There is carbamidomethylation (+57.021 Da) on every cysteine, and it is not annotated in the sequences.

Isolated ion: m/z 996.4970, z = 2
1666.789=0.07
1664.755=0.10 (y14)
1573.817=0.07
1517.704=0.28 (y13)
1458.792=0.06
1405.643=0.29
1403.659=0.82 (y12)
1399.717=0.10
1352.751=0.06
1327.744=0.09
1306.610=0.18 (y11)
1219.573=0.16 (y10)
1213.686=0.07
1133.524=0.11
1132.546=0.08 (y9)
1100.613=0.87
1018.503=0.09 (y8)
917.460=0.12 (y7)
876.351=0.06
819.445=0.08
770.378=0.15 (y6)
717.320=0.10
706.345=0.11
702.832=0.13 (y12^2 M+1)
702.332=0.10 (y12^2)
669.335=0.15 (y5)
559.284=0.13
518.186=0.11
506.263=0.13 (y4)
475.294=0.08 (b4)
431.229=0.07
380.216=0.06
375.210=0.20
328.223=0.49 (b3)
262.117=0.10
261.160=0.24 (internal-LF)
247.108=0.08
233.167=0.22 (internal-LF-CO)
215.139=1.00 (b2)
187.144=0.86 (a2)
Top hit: TILFNPSSNTFTYMLDK
How sure: almost certain, 99%
Other candidates: none in contention
PTMs: none; Chemical formula: C91H138N20O28S; Monoisotopic mass: 1990.9710 Da; Intensity explained: 65%; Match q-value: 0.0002

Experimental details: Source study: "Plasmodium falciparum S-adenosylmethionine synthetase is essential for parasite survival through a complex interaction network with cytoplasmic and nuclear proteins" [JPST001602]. Conditions of this sample: organism: Plasmodium falciparum; strain: NF54; extract: streptavidin pull-down of biotinylated proteins; method: nanoLC-MS/MS Orbitrap Exploris 480 DDA positive mode. Cleaved with trypsin. The spectra were recorded with HCD fragmentation.